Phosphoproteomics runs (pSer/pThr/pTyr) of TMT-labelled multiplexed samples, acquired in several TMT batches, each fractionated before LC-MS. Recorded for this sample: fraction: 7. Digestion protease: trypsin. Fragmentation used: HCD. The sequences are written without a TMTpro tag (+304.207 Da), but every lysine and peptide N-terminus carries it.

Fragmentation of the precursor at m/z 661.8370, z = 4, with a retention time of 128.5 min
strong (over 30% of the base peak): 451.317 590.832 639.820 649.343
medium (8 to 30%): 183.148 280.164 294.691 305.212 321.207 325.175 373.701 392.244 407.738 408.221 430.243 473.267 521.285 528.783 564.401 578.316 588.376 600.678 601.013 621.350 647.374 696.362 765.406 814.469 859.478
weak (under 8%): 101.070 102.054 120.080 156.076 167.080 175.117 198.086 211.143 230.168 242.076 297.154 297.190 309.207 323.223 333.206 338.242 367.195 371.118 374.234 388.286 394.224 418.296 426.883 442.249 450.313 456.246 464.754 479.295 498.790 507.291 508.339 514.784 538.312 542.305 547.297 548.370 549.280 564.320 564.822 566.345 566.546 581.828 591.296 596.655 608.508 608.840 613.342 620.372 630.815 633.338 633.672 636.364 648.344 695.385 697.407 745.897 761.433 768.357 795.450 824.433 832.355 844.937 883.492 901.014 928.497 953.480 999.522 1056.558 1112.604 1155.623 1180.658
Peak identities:
451.317 y1 +K
588.376 y2 +H
294.691 y2(2+)
814.469 y4 +PE
407.738 y4(2+)
591.296 y7(2+) +SLS[Phospho]
639.820 y8(2+) +P
426.883 y8(3+)
696.362 y9(2+) +L
745.897 y10(2+) +V
392.244 b1 +S
521.285 b2 +E
649.343 b3 +Q
859.478 b5 +PL
883.492 y5-H3PO4
442.249 y5-H3PO4(2+)
498.790 y6-H3PO4(2+)
542.305 y7-H3PO4(2+)
1180.658 y8-H3PO4
590.832 y8-H3PO4(2+)
630.815 y8-H2O(2+)
647.374 y9-H3PO4(2+)
928.497 b6-H3PO4
1056.558 b7-H3PO4
1155.623 b8-H3PO4
621.350 a3
183.148 int PL-CO
211.143 int PL
101.070 imm(Q)
102.054 imm(E)
305.212 whole tag
Call: SEQPLS[Phospho]QVLPSLS[Phospho]PEHK
Reliability: very strong
Not ruled out: none
Monoisotopic mass: 2643.3207 Da
Error: -0.7 ppm
Share of listed intensity explained: 52%
Backbone bonds with an ion: 11 of 16
Measured neutral mass: 2643.319 Da
Residues whose order the peaks leave open: P4-L5, S6-Q7, S11-S13, P14-E15